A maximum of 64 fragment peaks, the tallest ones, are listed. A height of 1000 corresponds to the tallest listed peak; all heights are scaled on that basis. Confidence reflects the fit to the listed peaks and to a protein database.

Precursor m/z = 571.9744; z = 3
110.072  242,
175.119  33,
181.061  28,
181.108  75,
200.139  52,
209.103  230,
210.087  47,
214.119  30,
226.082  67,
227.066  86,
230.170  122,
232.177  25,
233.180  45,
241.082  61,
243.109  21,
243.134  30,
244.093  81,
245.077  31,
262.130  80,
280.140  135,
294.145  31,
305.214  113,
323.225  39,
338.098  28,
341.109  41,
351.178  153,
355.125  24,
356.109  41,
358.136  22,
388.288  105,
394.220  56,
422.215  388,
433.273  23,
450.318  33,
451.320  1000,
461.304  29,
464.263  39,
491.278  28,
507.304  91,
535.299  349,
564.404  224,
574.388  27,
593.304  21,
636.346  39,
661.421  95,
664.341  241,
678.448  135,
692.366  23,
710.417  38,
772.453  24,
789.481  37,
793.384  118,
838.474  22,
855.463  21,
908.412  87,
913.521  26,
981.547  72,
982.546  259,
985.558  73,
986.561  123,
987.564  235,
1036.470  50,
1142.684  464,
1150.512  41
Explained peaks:
y_1 +K(+304.21)	451.320
y_2 +I	564.404
y_3 +N	678.448
b_2 +HA	209.103
b_3 +A	280.140
b_4 +A	351.178
b_5 +A	422.215
b_6 +L	535.299
b_7 +E	664.341
b_8 +E	793.384
b_9 +D	908.412
b_10 +Q	1036.470
b_11 +N	1150.512
y_3-NH3	661.421
y_4-NH3	789.481
b_3-H2O	262.130
a_2	181.108
a_5	394.220
a_6	507.304
a_7	636.346
int. AAA	214.119
int. ED-H2O	227.066
int. QN	243.109
int. LE	243.134
int. DQ	244.093
int. ED	245.077
int. DQN	358.136
Imm-H	110.072
whole tag	305.214
ID: HAAAALEEDQNIK(+304.21)
Reliability: 0.99
Modifications: a TMTpro tag on K13
Formula: C67[13C]7H121N19[15N]2O25
Calculated monoisotopic mass: 1712.9018 Da
Error: -0.3 ppm
Backbone bonds with an ion: 11 of 12
Organism: Python bivittatus
Measured neutral mass: 1712.901 Da

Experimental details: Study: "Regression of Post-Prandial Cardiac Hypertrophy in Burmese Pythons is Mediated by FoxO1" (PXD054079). The sample derives from Python bivittatus. The sample: material: heart ventricle tissue; mixed: pooled feeding timepoints (TMT multiplex). Proteolysis: trypsin. Data acquired on Q Exactive HF-X. Multiply charged fragments may be listed at their singly charged m/z, since the data were charge-deconvoluted.